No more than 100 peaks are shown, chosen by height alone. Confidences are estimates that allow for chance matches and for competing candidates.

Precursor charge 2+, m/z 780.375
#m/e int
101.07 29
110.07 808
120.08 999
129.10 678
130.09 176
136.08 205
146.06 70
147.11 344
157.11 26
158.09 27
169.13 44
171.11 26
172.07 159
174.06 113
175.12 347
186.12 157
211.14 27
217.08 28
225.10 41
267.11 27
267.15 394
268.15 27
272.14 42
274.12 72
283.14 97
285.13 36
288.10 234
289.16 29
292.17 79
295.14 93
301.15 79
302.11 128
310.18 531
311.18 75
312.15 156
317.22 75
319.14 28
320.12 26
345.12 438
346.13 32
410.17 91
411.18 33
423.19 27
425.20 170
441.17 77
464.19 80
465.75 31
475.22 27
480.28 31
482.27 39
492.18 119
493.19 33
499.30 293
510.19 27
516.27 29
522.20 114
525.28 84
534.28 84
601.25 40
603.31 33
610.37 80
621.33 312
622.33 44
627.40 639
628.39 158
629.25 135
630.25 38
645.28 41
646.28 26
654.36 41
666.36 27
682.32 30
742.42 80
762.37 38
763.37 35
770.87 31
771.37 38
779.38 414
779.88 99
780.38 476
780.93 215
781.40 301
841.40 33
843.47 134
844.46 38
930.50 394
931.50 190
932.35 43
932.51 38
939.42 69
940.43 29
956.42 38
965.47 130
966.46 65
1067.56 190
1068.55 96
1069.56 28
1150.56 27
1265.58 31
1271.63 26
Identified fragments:
immonium Q: 101.07
immonium F: 120.08
y1-H2O: 129.10
y1-NH3: 130.09
immonium Y: 136.08
y1: 147.11
a2: 267.15
a2 13C: 268.15
y2-H2O: 292.17
b2: 295.14
internal DGK: 301.15
y2: 310.18
y2 13C: 311.18
internal PVD: 312.15
internal FDG: 320.12
b3: 410.17
b3 13C: 411.18
y3: 425.20
internal PVDY: 475.22
y5-H2O: 603.31
y5: 621.33
y5 13C: 622.33
b6: 682.32
prec-H2O 2+: 771.37
b8: 939.42
b8 13C: 940.43
y8: 965.47
y8 13C: 966.46
y10: 1150.56
y11: 1265.58
Plausible peptides: {"FFDGKSEQPVDYK": "99%"}
PTMs: none; Monoisotopic mass: 1558.7304 Da; Share of listed intensity explained: 38%; Cleavages seen: 8 of 12; Protein match: Protein disulfide-isomerase erp38 (erp38, Q92249); Residues: 101-113; Residues the ladder does not order: G4-K5, E7-Q8, P9-V10

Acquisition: Sample from Neurospora crassa. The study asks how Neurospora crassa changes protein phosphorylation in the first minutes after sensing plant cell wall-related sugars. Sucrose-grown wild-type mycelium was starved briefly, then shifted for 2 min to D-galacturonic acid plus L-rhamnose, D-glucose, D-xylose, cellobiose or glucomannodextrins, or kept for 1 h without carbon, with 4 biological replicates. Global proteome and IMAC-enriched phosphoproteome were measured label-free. Conditions of this sample: strain: FGSC 2489; genotype: wild type; medium: Vogel's salts, pre-grown on 2% sucrose; treatment: D-xylose; dose: 2 mM; time: 2 minute. Protein cleavage by trypsin. The experiment used Q Exactive as its mass spectrometer.